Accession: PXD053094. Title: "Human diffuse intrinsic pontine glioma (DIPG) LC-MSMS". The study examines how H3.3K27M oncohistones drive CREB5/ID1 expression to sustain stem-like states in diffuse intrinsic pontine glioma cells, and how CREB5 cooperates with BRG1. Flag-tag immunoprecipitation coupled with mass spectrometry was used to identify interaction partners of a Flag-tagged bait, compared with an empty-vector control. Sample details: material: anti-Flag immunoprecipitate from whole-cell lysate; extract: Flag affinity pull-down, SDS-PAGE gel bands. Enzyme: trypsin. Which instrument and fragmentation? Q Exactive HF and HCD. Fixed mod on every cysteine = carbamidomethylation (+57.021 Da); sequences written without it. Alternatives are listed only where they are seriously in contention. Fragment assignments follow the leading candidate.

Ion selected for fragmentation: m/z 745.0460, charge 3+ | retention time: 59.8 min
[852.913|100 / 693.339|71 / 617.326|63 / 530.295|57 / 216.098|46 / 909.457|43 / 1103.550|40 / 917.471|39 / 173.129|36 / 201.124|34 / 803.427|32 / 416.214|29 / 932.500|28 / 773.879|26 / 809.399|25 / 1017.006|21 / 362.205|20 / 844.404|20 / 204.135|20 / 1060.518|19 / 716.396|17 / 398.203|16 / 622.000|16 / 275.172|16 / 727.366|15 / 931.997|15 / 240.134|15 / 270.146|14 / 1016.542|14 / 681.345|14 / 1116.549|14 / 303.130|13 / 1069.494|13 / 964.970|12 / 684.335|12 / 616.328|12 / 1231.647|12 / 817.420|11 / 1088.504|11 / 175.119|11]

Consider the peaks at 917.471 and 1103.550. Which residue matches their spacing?
For a gap of 186.079, the match is tryptophan (W), with residue mass 186.079.

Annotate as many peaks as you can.
204.14 y2 +GK
275.17 y3 +A
362.21 y4 +S
530.30 y6 +PA
617.33 y7 +S
716.40 y8 +V
803.43 y9 +S
917.47 y10 +N
1103.55 y11 +W
1231.65 y12 +K
773.88 y15^2+ +GEE
809.40 y16^2+ +A
852.91 y17^2+ +S
909.46 y18^2+ +I
1017.01 y20^2+ +SQ
1060.52 y21^2+ +S
201.12 b2 +LS
416.21 b4 +SQ
616.33 b6 +IS
844.40 y17-NH3^2+
964.97 y19-NH3^2+
270.15 b3-H2O
398.20 b4-H2O
727.37 b8-NH3
173.13 a2
216.10 SQ internal
303.13 SSQ internal

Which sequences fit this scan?
LSSQISAGEEKWNSVSPASAGK
Conf.: 0.99

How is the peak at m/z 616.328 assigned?
m/z 616.328 is labelled b6, which refers to the first 6 residues (LSSQIS), charge 1+.

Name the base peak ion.
The signal at m/z 852.913 is annotated y17^2+: the last 17 residues (SAGEEKWNSVSPASAGK), charge 2+.